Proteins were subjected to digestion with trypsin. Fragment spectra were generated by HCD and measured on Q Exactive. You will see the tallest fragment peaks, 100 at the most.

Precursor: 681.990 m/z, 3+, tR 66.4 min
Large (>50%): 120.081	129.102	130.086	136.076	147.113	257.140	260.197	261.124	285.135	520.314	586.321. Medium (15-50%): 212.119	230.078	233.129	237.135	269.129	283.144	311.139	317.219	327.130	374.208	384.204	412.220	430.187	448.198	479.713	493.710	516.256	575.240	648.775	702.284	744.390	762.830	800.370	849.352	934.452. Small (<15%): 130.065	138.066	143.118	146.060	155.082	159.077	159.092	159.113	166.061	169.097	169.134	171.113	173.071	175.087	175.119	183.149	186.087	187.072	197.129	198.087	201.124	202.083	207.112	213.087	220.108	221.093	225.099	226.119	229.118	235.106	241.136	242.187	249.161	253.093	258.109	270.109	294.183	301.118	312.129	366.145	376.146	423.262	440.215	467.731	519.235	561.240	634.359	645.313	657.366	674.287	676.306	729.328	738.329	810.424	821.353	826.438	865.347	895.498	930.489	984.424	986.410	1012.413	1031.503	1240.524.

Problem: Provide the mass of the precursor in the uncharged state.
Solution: 2042.948 Da; that is (m/z − 1.00728) times 3.

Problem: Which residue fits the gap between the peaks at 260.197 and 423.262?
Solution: The two peaks differ by 163.065; this matches tyrosine (Y), residue mass 163.063.

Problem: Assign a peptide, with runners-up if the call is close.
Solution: HFYATNDHYFIDPYLK
Match confidence: confident
Next best: none

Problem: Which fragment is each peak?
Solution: 285.135 [b2], 136.076 [imm. Y], 129.102 [y1-H2O], 257.140 [a2], 147.113 [y1], 520.314 [y4], 261.124 [internal PY], 120.081 [imm. F], 130.086 [y1-NH3], 260.197 [y2], 233.129 [internal PY-CO], 849.352 [b7], 493.710 [b8++], 430.187 [b3-H2O], 575.240 [b9++], 283.144 [internal FY-CO], 448.198 [b3], 648.775 [b10++], 374.208 [internal PYL], 311.139 [internal FY], 230.078 [internal ND], 762.830 [b12++], 423.262 [y3], 201.124 [internal ID-CO], 213.087 [internal DP], 242.187 [y2-H2O], 207.112 [internal YA-CO], 235.106 [internal YA], 519.235 [b4], 986.410 [b8], 225.099 [internal DH-CO], 253.093 [internal DH], 202.083 [internal ND-CO], 895.498 [y7], 821.353 [a7], 229.118 [internal ID]

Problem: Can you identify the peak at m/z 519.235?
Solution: m/z 519.235 is b4: the first 4 residues (HFYA), charge 1+.

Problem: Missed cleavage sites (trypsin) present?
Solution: No missed sites.

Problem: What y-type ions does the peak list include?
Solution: y1, y2, y3, y4 and y7.

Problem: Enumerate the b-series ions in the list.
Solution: b2, b3, b4, b7, b8, b9, b10 and b12.